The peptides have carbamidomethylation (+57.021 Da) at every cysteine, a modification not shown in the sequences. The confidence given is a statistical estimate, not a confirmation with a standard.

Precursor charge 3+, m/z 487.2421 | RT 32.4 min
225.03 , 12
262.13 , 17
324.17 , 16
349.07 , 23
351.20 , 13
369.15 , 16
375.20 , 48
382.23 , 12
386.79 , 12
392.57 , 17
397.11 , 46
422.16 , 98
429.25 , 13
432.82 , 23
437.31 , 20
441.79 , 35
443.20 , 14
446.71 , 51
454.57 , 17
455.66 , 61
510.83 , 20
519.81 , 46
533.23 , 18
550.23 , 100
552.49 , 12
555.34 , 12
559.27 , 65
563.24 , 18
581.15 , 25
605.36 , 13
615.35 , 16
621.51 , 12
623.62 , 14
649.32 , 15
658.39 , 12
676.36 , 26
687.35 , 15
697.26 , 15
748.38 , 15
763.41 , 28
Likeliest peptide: ISHVPAASFQSCR
Confidence in the match: confident, 99%
Modified residues: only the fixed ones
Calculated mass: 1458.7038 Da
Precursor mass error: +0.5 ppm
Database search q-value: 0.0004
Protein match: Reticulon-4 receptor (Rtn4r, Q99PI8)
Taxon: Mus musculus
Observed mass: 1458.704 Da
Residues the ladder does not order: I1-V4, P5-A6, C12-R13
Peak labels: b8++ at 382.23 | y6++ at 392.57 | y3 at 422.16 | b4 at 437.31 | b9-H2O++ at 446.71 | b9++ at 455.66 | b10-H2O++ at 510.83 | b10++ at 519.81 | y4-NH3 at 533.23 | y4 at 550.23 | b11++ at 563.24 | b6 at 605.36 | b7-H2O at 658.39 | b7 at 676.36 | y5 at 697.26 | b8 at 763.41

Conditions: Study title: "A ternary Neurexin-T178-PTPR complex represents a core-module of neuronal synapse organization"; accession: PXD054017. The study covers Mus musculus and Rattus norvegicus. Protein cleavage by trypsin. Peptide fragmentation: CID. Fragment m/z values are accurate only to about 0.5.